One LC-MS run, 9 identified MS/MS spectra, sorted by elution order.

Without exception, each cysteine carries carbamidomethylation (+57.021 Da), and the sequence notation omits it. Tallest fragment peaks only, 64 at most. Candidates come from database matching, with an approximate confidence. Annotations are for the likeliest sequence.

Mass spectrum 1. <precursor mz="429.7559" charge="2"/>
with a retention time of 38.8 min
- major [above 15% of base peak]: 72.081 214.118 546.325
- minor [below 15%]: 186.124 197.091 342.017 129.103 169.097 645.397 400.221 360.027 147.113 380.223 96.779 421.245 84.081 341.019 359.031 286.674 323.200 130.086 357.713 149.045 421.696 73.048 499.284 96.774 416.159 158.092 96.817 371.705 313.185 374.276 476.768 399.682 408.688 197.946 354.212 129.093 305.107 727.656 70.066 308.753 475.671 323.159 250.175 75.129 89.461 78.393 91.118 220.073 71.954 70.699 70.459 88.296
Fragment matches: 147.113 y1 | 374.276 y3 | 546.325 y5 | 645.397 y6 | 323.200 y6^2+ | 380.223 y7^2+ | 214.118 b2 | 313.185 b3 | 129.103 y1-H2O | 130.086 y1-NH3 | 371.705 y7-NH3^2+ | 197.091 b2-NH3 | 186.124 a2 | 421.245 p-NH3^2+ | 400.221 int VGDK | 72.081 Imm-V | 84.081 Imm-K-NH3
Leading candidate: VNVGDKVK 0.99
Monoisotopic mass: 857.4971 Da

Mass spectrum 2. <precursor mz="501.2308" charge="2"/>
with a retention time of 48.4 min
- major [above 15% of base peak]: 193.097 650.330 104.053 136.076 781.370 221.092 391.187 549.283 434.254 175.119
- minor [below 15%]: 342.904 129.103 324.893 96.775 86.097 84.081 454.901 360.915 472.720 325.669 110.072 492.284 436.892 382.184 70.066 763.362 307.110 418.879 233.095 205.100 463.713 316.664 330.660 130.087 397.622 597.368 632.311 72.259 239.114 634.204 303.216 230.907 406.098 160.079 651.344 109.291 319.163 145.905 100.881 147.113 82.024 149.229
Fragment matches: 175.119 y1 | 303.216 y2 | 434.254 y3 | 549.283 y4 | 650.330 y5 | 325.669 y5^2+ | 781.370 y6 | 391.187 y6^2+ | 472.720 y7^2+ | 221.092 b2 | 316.664 y5-H2O^2+ | 763.362 y6-H2O | 382.184 y6-H2O^2+ | 463.713 y7-H2O^2+ | 193.097 a2 | 205.100 int MT-CO | 233.095 int MT | 84.081 Imm-K-NH3 | 104.053 Imm-M | 136.076 Imm-Y
Leading candidate: GYMTDMKR 0.99
Monoisotopic mass: 1000.4470 Da

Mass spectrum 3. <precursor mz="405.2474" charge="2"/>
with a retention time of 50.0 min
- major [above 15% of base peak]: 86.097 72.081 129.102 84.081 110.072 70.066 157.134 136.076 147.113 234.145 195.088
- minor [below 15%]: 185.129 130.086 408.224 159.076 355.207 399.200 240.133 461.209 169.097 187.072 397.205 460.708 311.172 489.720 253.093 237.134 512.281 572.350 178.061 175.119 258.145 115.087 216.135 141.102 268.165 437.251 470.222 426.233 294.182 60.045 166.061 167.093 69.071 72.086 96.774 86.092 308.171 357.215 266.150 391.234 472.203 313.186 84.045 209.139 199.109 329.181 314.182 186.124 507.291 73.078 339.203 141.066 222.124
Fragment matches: 147.113 y1 | 399.200 y3 | 512.281 y4 | 313.186 y5^2+ | 185.129 b2 | 129.102 y1-H2O | 130.086 y1-NH3 | 157.134 a2 | 84.081 Imm-K-NH3 | 86.097 Imm-L/I | 110.072 Imm-H
Leading candidate: IAIIHDK 0.95
Monoisotopic mass: 808.4807 Da

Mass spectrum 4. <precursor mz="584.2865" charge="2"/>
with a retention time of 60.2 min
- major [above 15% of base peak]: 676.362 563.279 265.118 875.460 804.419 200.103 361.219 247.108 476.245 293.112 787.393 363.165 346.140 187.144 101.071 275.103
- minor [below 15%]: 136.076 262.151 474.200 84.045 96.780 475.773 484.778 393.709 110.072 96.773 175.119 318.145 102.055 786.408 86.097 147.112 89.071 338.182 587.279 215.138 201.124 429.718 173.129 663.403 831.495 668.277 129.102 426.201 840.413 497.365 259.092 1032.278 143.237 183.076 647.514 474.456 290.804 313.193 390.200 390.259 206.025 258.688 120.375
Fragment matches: 175.119 y1 | 262.151 y2 | 361.219 y3 | 476.245 y4 | 563.279 y5 | 676.362 y6 | 804.419 y7 | 875.460 y8 | 293.112 b2 | 786.408 y7-H2O | 787.393 y7-NH3 | 393.709 y7-H2O^2+ | 429.718 y8-NH3^2+ | 275.103 b2-H2O | 346.140 b3-H2O | 474.200 b4-H2O | 587.279 b5-H2O | 102.055 a1 | 265.118 a2 | 173.129 int LS-CO | 200.103 int AQ | 201.124 int LS | 363.165 int YAQ | 84.045 Imm-E-H2O | 86.097 Imm-L/I | 101.071 Imm-Q | 136.076 Imm-Y
Leading candidate: EYAQLSDVSR 0.99
Monoisotopic mass: 1166.5568 Da

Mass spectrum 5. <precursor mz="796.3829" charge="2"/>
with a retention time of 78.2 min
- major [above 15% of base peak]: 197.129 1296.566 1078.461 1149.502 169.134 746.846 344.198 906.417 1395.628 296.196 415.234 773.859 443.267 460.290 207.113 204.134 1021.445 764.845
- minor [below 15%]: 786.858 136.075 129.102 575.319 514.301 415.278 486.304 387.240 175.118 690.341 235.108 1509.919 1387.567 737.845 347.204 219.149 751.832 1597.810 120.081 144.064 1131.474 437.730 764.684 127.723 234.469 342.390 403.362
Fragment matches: 175.118 y1 | 347.204 y3 | 460.290 y4 | 575.319 y5 | 690.341 y6 | 906.417 y8 | 1021.445 y9 | 1078.461 y10 | 1149.502 y11 | 1296.566 y12 | 1395.628 y13 | 746.846 y14^2+ | 197.129 b2 | 296.196 b3 | 443.267 b4 | 514.301 b5 | 1131.474 y11-H2O | 737.845 y14-H2O^2+ | 169.134 a2 | 486.304 a5 | 344.198 int PVF | 415.234 int PVFA | 120.081 Imm-F
Leading candidate: VPVFAGDSEDDITAR 0.99
Monoisotopic mass: 1590.7526 Da

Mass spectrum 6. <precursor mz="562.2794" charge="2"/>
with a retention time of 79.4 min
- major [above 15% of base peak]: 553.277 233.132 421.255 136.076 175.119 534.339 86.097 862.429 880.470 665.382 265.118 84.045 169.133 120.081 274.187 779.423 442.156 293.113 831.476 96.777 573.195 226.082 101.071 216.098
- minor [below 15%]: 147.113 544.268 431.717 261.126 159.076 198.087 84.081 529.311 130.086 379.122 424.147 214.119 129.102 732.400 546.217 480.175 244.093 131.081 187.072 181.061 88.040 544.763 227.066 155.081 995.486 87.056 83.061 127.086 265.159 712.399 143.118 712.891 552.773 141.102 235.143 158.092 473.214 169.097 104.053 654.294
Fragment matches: 175.119 y1 | 274.187 y2 | 421.255 y3 | 534.339 y4 | 665.382 y5 | 779.423 y6 | 880.470 y7 | 244.093 b2 | 158.092 y1-NH3 | 226.082 b2-H2O | 227.066 b2-NH3 | 442.156 b4-NH3 | 573.195 b5-NH3 | 101.071 a1 | 216.098 a2 | 553.277 p-H2O^2+ | 84.045 Imm-Q-NH3 | 86.097 Imm-L/I | 87.056 Imm-N | 88.040 Imm-D | 104.053 Imm-M | 120.081 Imm-F
Leading candidate: QDTNMLFVR 0.99
Monoisotopic mass: 1122.5492 Da

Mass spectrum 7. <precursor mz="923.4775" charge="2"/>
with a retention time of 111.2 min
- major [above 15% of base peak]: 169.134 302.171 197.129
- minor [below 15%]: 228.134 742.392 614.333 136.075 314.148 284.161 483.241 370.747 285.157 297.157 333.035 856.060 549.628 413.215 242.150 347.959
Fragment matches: 302.171 y3 | 228.134 b2 | 614.333 b5 | 742.392 b6 | 284.161 y3-H2O | 297.157 b3-H2O | 483.241 b4-H2O | 285.157 int GQV | 314.148 int QQG | 413.215 int QGQV | 136.075 Imm-Y
Leading candidate: NLSWLQYQQGQVVPVS 0.90
Monoisotopic mass: 1844.9421 Da

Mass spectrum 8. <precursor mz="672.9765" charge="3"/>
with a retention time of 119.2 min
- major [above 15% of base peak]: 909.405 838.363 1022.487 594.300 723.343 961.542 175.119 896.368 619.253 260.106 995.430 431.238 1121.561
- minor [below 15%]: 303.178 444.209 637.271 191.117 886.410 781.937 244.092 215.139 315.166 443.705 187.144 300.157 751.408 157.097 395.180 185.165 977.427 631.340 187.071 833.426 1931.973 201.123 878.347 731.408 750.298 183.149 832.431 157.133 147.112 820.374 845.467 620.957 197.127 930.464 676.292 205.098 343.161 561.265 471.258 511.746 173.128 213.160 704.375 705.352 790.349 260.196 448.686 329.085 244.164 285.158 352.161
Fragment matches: 175.119 y1 | 303.178 y2 | 431.238 y3 | 594.300 y4 | 723.343 y5 | 838.363 y6 | 909.405 y7 | 1022.487 y8 | 511.746 y8^2+ | 1121.561 y9 | 637.271 b6 | 896.368 b8 | 995.430 b9 | 820.374 y6-H2O | 619.253 b6-H2O | 750.298 b7-H2O | 878.347 b8-H2O | 977.427 b9-H2O | 191.117 a2 | 185.165 int VL-CO | 187.071 int EG | 213.160 int VL | 260.106 int MQ | 300.157 int LAD
Leading candidate: FATEGMMQVLADEYQQR 0.99
Monoisotopic mass: 2015.9081 Da

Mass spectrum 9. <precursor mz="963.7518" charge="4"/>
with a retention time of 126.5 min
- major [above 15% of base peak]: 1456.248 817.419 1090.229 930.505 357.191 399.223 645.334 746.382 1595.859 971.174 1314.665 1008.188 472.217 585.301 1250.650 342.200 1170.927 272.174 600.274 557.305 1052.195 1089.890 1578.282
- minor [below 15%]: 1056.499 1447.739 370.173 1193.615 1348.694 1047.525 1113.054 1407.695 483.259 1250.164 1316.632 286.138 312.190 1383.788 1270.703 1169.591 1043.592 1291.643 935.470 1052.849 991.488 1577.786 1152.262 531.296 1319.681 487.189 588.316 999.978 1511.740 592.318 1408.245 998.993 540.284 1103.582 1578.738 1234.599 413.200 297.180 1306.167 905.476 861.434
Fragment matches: 531.296 y5 | 588.316 y6 | 645.334 y7 | 746.382 y8 | 817.419 y9 | 930.505 y10 | 1043.592 y11 | 1270.703 y13 | 1383.788 y14 | 1595.859 y16 | 1193.615 y23^2+ | 1250.164 y24^2+ | 1314.665 y25^2+ | 1456.248 y28^2+ | 971.174 y28^3+ | 1577.786 y30^2+ | 1052.195 y30^3+ | 1089.890 y31^3+ | 1170.927 y33^3+ | 342.200 b3 | 399.223 b4 | 585.301 b5 | 1291.643 b23^2+ | 861.434 b23^3+ | 1306.167 y25-NH3^2+ | 1447.739 y28-NH3^2+ | 1511.740 y29-NH3^2+ | 557.305 a5 | 357.191 int IGW | 413.200 int PSVE | 472.217 int GWID | 1090.229 y31^3+ iso1 | 1578.282 y30^2+ iso1
Leading candidate: DLIGWIDQPSVELSNALMHHPDINLILATGGPGMVK 0.99
Monoisotopic mass: 3850.9750 Da

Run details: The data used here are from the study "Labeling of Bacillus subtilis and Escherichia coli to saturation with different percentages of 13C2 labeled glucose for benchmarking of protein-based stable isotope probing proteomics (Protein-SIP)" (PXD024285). The study's record names Escherichia coli and Bacillus subtilis subsp. subtilis 6051-HGW. Benchmark for protein-based stable isotope probing: Escherichia coli and Bacillus subtilis pure cultures were grown to saturation labeling with glucose in which 0 to 10% was replaced by single-carbon labeled 13C2 glucose (eight levels, triplicate cultures). Proteomes were measured to test algorithms estimating 13C content of peptides. The sample: strain: K12; material: cells; medium: M9 minimal medium with glucose; treatment: glucose-2-13C labeling; dose: 0% 13C2 glucose (natural abundance). The digesting enzyme was trypsin. Spectra from Q Exactive Plus, fragmentation method HCD.